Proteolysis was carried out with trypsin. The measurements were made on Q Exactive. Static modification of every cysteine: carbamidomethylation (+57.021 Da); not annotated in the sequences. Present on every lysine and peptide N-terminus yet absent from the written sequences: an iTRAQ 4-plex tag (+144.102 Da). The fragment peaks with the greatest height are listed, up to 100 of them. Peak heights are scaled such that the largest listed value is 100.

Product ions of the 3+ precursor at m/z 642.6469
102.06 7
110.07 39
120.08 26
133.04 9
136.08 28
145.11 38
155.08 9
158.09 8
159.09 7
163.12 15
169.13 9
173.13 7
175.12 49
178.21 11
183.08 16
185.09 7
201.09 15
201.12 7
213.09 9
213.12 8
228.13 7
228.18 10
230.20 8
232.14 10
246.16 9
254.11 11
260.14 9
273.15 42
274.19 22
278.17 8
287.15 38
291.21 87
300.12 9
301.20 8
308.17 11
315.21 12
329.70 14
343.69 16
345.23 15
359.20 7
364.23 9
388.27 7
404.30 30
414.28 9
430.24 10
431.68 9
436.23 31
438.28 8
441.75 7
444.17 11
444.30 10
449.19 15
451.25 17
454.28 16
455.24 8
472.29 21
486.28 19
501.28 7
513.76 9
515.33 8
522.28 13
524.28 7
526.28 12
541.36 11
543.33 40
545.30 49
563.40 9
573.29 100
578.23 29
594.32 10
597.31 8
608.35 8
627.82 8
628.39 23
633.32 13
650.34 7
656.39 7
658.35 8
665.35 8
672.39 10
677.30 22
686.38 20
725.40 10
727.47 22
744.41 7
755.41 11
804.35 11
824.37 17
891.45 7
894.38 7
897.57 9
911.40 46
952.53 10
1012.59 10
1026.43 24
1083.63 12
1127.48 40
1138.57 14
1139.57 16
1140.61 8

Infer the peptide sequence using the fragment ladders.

Precursor neutral mass is 1924.919 Da (m/z 642.6469, charge state 3+).

The y series is read from the C-terminus and starts from water plus a proton (19.018):
y1 175.12: +156.10 = R
y3 449.19: +274.07 = tentatively C(+57.02) + N, order unknown
y4 578.23: +129.04 = E
y5 677.30: +99.07 = V
y6 824.37: +147.07 = F
y7 911.40: +87.03 = S
y8 1026.43: +115.03 = perhaps D
y9 1127.48: +101.05 = T
Spacing between the final y ion and MH+: 798.45 = an open gap

b series, N-terminal residue first, counted from a proton (1.007):
b1 308.17: +307.16 = Y with the terminal +144.10
b2 436.23: +128.06 = Q
b3 573.29: +137.06 = H
b4 686.38: +113.09 = L/I

Given the precursor mass, the b ion at 686.38 and the y ion at 1127.48 break bonds that are 113.07 apart: L/I

These singly charged ions give only part of the sequence: YQHLLT<115.03>SFVE<274.07>R. Each L may be isoleucine.

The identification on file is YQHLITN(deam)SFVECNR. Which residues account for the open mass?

115.03 = N(deam) (calculated 115.027)
274.07 = C(cam)N (calculated 274.074)
Peptide mass: 1924.922 Da (calculated).

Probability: 99%
What each peak is:
mz,ion
102.06,imm E
110.07,imm H
120.08,imm F
133.04,imm C(cam)
136.08,imm Y
145.11,whole tag
158.09,y1-NH3
175.12,y1
287.15,b3 2+
308.17,b1
343.69,b4 2+
364.23,int(HLI)
436.23,b2
441.75,b6-H2O 2+
449.19,y3
545.30,a3
573.29,b3
578.23,y4
677.30,y5
686.38,b4
824.37,y6
894.38,y7-NH3
911.40,y7
1026.43,y8
1127.48,y9